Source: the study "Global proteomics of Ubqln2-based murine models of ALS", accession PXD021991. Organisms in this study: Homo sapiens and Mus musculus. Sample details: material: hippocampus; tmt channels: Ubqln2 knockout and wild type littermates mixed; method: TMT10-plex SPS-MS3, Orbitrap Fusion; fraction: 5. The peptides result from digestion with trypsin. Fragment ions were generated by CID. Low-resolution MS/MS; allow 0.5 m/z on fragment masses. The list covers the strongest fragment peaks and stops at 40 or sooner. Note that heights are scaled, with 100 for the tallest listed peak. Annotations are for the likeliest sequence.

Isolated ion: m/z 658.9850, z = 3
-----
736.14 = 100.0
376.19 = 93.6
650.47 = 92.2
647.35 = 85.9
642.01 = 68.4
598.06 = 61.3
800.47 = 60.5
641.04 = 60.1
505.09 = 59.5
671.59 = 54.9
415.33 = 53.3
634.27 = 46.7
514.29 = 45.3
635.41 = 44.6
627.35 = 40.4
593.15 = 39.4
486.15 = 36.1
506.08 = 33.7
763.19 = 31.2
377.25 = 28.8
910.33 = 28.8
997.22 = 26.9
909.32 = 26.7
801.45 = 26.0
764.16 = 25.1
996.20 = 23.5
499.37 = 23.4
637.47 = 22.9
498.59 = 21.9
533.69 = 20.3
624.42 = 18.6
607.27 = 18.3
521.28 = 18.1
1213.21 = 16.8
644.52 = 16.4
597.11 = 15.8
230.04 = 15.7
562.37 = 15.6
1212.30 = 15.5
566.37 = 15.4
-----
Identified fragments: [(376.19, "y1+"), (377.25, "y1+ iso1"), (498.59, "b7++"), (505.09, "y2+"), (521.28, "b3+"), (533.69, "y7++"), (607.27, "b9++"), (634.27, "y3+"), (671.59, "b10++"), (736.14, "b11++"), (763.19, "y4+"), (800.47, "b12++"), (909.32, "b6+"), (1212.30, "b9+")]
Best match: (+229.16)-GAYC(+57.02)DLSSEEEEK(+229.16) [very high]
Chemical formula: C77[13C]8H133N17[15N]2O32S; Calculated monoisotopic mass: 1973.9294 Da; Mass error: +1.9 ppm; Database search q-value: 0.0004; Protein's organism: Mus musculus; Measured neutral mass: 1973.933 Da; Order taken from the database: G1-Y3, C4-L6, S8-E9